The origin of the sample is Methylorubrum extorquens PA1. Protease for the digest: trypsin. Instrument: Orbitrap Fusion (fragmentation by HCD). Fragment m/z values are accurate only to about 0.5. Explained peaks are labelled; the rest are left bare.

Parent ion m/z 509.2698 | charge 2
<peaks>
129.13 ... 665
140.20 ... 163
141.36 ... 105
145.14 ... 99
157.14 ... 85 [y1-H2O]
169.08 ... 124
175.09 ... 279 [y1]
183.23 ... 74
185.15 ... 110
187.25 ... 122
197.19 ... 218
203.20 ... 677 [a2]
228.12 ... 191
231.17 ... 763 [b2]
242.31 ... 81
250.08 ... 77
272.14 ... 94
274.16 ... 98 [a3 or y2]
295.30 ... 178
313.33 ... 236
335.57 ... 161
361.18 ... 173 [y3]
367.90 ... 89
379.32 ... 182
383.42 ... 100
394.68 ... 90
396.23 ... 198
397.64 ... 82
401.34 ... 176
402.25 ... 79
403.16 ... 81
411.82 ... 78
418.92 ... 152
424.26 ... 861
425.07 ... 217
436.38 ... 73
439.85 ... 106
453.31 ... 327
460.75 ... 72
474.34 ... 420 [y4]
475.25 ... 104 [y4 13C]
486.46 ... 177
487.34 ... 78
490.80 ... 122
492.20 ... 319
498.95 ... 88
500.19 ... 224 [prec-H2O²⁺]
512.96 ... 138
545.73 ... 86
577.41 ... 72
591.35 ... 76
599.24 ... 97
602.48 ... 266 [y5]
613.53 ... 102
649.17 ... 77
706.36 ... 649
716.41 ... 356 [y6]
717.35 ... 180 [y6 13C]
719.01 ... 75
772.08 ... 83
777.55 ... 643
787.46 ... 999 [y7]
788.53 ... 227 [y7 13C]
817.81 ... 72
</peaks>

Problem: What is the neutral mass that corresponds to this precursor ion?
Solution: 1016.525 Da; that is (m/z − 1.00728) times 2.

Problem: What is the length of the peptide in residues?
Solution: 9 amino acid residues.

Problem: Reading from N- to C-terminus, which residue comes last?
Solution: Residue: arginine (R).

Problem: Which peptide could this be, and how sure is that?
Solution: TEANQLSVR
Estimated confidence: 0.99

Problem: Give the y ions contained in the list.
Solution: y1, y3, y4, y5, y6 and y7.

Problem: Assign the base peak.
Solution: For m/z 787.46, the assignment is y7: the last 7 residues (ANQLSVR), charge 1+.

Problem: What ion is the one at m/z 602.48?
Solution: The signal at m/z 602.48 is annotated y5: the last 5 residues (QLSVR), charge 1+.